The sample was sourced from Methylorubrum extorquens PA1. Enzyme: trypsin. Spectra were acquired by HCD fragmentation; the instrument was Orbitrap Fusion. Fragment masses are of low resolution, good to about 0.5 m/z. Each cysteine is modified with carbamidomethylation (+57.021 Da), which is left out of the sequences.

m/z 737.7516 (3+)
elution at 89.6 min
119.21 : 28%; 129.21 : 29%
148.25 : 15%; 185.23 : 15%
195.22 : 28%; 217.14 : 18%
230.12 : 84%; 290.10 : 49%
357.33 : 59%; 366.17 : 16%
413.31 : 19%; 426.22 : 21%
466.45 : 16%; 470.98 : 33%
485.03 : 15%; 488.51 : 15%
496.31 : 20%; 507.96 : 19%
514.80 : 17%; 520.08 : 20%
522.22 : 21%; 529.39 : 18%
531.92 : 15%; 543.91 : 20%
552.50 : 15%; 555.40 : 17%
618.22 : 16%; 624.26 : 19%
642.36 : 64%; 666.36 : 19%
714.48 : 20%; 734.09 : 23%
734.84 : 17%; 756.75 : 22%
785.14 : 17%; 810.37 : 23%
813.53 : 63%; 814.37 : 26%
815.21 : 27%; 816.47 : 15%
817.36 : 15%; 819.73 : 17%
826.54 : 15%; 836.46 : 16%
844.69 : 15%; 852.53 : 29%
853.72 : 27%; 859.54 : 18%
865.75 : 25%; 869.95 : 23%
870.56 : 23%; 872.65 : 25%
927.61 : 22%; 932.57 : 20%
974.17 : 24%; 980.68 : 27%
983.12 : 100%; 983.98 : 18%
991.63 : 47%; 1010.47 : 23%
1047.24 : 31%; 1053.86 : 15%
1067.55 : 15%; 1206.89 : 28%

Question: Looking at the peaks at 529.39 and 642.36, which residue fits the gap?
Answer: The interval measures 112.97 and matches leucine or isoleucine (L/I), residue mass 113.08.

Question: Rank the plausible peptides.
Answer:
- TQQDLGYAQLLKPLIGDPLK [firm, 99%]

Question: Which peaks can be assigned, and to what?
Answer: b2 (230.12), y3 (357.33), y5 (529.39), y6 (642.36), y14^2 (785.14), y15^2 (813.53), y8 (852.53), y17^2 (927.61), y9 (980.68), y18^2 (991.63), y11 (1206.89)

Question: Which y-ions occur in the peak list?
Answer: y3, y5, y6, y8, y9, y11, y14, y15, y17 and y18.

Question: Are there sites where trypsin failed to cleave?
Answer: No.